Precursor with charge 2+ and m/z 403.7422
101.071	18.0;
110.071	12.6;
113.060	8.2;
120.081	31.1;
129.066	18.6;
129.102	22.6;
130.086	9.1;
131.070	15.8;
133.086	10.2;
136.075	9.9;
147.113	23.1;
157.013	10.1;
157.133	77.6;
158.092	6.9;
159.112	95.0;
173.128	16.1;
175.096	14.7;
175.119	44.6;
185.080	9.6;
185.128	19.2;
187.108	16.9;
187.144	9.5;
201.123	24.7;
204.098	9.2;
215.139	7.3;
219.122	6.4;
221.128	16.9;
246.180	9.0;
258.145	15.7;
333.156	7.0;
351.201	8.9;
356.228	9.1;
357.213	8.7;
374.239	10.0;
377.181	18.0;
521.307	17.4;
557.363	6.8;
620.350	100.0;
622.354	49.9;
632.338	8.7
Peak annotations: 147.113 = y1 +K | 246.180 = y2 +V | 374.239 = y3 +Q | 521.307 = y4 +F | 622.354 = y5 +T | 185.128 = b2 +AL | 129.102 = y1-H2O | 130.086 = y1-NH3 | 356.228 = y3-H2O | 357.213 = y3-NH3 | 157.133 = a2 | 377.181 = internal TFQ | 101.071 = Imm-Q | 120.081 = Imm-F
Best candidate: ALTFQVK - 0.98
PTMs: none | Formula: C38H63N9O10 | Theoretical neutral mass: 805.4698 Da | Mass error: +0.1 ppm | Bonds covered: 5 of 6 | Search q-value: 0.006 | From protein: Trehalose import ATP-binding protein SugC (sugC, P9WQI3) | Location: 301-307 | Observed mass: 805.470 Da | Order not fixed by the main ion series: A1-L2

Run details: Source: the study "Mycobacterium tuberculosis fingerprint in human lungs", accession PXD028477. The study covers Homo sapiens and Mycobacterium tuberculosis H37Rv. Recorded for this sample: material: exhaled breath condensate; extract: total protein, trypsin digest. The protease used was trypsin. Mass spectrometer: Q Exactive HF-X.